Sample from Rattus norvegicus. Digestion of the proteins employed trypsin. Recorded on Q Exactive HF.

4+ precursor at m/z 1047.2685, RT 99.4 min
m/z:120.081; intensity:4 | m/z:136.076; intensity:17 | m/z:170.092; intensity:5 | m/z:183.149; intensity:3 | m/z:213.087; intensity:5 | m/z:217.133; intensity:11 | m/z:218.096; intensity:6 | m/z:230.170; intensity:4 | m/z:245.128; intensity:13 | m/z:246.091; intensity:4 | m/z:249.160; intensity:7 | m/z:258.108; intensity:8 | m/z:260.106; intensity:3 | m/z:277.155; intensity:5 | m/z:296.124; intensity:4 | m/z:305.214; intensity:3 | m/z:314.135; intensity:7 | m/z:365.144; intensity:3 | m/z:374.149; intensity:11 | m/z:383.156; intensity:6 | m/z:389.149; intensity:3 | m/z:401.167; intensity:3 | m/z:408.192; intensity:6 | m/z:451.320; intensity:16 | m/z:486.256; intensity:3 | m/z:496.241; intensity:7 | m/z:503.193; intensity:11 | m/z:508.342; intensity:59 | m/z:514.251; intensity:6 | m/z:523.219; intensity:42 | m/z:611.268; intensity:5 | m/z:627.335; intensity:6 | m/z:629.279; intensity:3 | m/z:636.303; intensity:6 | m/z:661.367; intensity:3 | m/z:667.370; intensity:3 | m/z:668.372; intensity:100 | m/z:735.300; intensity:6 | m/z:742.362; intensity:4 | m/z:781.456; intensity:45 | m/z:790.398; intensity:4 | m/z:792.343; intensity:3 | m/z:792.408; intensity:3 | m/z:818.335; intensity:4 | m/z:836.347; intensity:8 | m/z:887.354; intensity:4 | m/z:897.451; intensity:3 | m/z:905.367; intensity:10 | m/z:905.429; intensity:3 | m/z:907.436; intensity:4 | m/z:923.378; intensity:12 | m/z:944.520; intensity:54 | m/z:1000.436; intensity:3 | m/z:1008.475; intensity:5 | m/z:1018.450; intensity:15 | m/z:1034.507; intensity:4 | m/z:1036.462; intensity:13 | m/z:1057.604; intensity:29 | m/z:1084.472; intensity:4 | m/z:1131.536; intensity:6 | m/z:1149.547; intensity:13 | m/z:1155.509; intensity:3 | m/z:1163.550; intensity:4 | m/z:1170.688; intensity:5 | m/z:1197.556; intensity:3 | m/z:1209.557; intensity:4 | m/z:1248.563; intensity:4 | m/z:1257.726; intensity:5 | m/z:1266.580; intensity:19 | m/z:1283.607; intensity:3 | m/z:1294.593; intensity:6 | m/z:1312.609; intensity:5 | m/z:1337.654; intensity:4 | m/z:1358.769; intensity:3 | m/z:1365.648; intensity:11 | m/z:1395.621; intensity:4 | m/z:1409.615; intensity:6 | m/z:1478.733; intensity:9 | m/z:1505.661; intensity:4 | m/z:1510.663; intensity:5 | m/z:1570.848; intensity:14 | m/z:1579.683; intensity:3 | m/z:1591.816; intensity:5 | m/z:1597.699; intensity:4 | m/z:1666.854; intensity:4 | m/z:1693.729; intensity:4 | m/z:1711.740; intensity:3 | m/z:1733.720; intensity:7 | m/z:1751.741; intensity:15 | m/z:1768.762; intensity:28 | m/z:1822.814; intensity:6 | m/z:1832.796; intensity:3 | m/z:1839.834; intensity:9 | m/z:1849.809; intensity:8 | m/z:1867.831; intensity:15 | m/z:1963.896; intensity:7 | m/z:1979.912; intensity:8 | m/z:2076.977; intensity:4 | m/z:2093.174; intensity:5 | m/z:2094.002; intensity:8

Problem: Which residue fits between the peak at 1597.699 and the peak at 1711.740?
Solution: Observed 114.041, residue mass 114.043, matched to asparagine (N).

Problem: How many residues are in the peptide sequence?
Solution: 34 residues.

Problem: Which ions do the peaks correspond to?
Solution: 451.32 = y1, 508.34 = y2, 668.37 = y3, 781.46 = y4, 944.52 = y5, 1057.60 = y6, 1170.69 = y7, 1257.73 = y8, 1358.77 = y9, 1570.85 = y11, 246.09 = b2, 374.15 = b3, 503.19 = b4, 897.45 = b8, 1034.51 = b9, 1163.55 = b10, 1294.59 = b11, 1409.62 = b12, 1510.66 = b13, 1597.70 = b14, 1711.74 = b15, 1768.76 = b16, 1867.83 = b17, 2094.00 = b19, 1579.68 = b14-H2O, 1693.73 = b15-H2O, 1751.74 = b16-NH3, 1849.81 = b17-H2O, 1963.90 = b18-NH3, 2076.98 = b19-NH3, 218.10 = a2, 1839.83 = a17, 213.09 = internal DP, 217.13 = internal PF-CO, 245.13 = internal PF, 249.16 = internal IY-CO, 258.11 = internal QE, 260.11 = internal MQ, 277.16 = internal IY, 296.12 = internal PDT-H2O, 314.14 = internal PDT, 389.15 = internal MQE, 401.17 = internal PDTS, 408.19 = internal PFY, 514.25 = internal PDTSI, 523.22 = internal PFYD, 627.34 = internal PDTSII, 661.37 = internal PIALHE, 735.30 = internal PFYDPD, 120.08 = immonium F, 136.08 = immonium Y, 305.21 = whole tag

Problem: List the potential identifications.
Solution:
  NMQEPIALHEMDTSNGVLLPFYDPDTSIIYLC(+57.02)GK(+304.21) | confident, 99%